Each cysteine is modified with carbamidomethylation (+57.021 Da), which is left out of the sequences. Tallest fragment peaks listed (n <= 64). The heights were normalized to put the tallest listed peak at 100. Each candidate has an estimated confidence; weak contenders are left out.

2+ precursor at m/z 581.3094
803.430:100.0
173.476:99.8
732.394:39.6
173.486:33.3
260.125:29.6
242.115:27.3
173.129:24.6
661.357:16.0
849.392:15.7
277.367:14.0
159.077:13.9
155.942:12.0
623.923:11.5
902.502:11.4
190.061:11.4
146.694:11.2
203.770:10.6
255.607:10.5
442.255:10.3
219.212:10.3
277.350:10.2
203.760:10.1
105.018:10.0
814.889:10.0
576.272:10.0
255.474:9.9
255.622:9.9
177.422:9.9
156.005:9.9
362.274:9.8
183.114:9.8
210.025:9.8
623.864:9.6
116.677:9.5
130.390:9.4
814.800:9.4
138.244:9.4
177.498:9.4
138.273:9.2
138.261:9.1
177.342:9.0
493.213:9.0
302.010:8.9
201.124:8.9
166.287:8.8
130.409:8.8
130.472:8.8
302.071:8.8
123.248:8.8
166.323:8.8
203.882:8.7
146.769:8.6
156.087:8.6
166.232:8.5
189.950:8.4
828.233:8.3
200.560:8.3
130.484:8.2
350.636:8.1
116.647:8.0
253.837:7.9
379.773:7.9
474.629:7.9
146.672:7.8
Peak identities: 661.357 (y6), 732.394 (y7), 803.430 (y8), 902.502 (y9), 159.077 (b2), 260.125 (b3), 242.115 (b3-H2O)
Candidate: SATVAASIEQGK
Confidence: 90%
Modifications: none; Matched intensity: 26%; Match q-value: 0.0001; Measured neutral mass: 1160.604 Da

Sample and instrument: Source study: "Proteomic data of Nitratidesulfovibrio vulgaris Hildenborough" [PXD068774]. The sample was taken from Nitratidesulfovibrio vulgaris str. Hildenborough. Conditions of this sample: strain: Hildenborough DSM 644; material: whole cell pellet; treatment: no sulfamethoxazole; dose: 0 µM; medium: hydrogen, acetate, sulfate; time: day 31, late stationary phase; extract: tryptic digest of crude extract. Proteolytic enzyme: trypsin. The peptide ions were fragmented by HCD; the mass spectrometer was Orbitrap Fusion.